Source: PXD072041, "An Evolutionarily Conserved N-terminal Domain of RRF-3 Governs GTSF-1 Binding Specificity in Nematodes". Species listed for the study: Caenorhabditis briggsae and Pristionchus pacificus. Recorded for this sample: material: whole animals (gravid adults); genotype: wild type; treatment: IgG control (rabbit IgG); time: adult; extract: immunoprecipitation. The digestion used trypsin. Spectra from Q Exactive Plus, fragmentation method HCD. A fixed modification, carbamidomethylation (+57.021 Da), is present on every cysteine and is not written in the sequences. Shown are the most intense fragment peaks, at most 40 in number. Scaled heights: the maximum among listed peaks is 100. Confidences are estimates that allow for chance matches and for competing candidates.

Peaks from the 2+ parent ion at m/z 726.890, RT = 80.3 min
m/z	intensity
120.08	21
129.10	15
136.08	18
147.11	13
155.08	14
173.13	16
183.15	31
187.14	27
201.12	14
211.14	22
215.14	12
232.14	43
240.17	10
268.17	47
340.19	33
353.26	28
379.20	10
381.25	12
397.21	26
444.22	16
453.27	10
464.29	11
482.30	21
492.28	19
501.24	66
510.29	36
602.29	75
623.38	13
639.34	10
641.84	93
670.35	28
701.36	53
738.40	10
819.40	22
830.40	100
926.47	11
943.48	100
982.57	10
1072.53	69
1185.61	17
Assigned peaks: internal GP 155.08 | internal VT-28 173.13 | internal PL-28 183.15 | internal VT 201.12 | internal PL 211.14 | y2 232.14 | a3 240.17 | b3 268.17 | internal PLE 340.19 | a4 353.26 | b4 381.25 | internal GPLE 397.21 | y4 444.22 | internal PLEI 453.27 | a5 482.30 | b5-18 492.28 | y5 501.24 | b5 510.29 | y6 602.29 | b6 623.38 | y12^2 641.84 | y13^2 670.35 | y7 701.36 | y8 830.40 | y9 943.48 | y10 1072.53 | y11 1185.61
Peptide call: IGPLEIEVTGPDGR (99%)
Modified residues: none
Calculated mass: 1451.7620 Da
Share of listed intensity explained: 84%
Bonds covered: 11 of 13
Protein match: Fln-1 (WBGene00111046, A0A2A6C239)
Location: 1430-1443
Organism: Pristionchus pacificus
Order taken from the database: P11-D12, G13-R14